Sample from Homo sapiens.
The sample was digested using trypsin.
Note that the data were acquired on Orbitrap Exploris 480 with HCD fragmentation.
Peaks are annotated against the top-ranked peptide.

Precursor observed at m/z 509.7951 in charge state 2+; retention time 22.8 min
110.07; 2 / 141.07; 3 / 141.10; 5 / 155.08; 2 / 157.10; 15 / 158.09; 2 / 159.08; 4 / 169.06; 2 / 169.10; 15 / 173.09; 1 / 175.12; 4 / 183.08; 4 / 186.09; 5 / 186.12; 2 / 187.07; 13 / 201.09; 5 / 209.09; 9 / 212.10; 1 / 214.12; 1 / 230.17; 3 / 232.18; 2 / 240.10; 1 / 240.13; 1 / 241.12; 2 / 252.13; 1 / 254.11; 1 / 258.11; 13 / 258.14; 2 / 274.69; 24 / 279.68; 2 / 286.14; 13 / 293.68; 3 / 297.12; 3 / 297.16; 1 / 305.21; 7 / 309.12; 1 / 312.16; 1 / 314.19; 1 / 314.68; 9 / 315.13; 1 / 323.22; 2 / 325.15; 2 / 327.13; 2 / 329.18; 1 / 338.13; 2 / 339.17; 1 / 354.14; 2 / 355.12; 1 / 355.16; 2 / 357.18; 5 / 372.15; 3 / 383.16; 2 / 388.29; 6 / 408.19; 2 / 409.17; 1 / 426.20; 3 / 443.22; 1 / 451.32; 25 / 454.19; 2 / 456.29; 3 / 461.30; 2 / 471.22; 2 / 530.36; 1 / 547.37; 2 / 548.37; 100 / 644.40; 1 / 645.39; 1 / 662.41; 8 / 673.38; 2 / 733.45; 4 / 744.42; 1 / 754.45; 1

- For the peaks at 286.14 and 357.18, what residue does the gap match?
  The distance between the peaks is 71.04, which fits the residue mass of alanine (A), 71.04.

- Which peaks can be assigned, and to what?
  451.32: y1 +K(+304.21)
548.37: y2 +P
662.41: y3 +N
733.45: y4 +A
157.10: b2 +VG
286.14: b3 +E
357.18: b4 +A
471.22: b5 +N
530.36: y2-H2O
644.40: y3-H2O
645.39: y3-NH3
339.17: b4-H2O
454.19: b5-NH3
258.14: a3
329.18: a4
443.22: a5
158.09: internal-AN-CO
159.08: internal-GE-CO
169.06: internal-GE-H2O
173.09: internal-EA-CO
183.08: internal-EA-H2O
186.09: internal-AN
187.07: internal-GE
201.09: internal-EA
212.10: internal-NP
240.10: internal-GEA-H2O
258.11: internal-GEA
297.12: internal-EAN-H2O
315.13: internal-EAN
372.15: internal-GEAN
305.21: intact tag

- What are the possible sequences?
  VGEANPK(+304.21) (good)

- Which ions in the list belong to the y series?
  y1, y2, y3 and y4.

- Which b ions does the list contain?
  b2, b3, b4 and b5.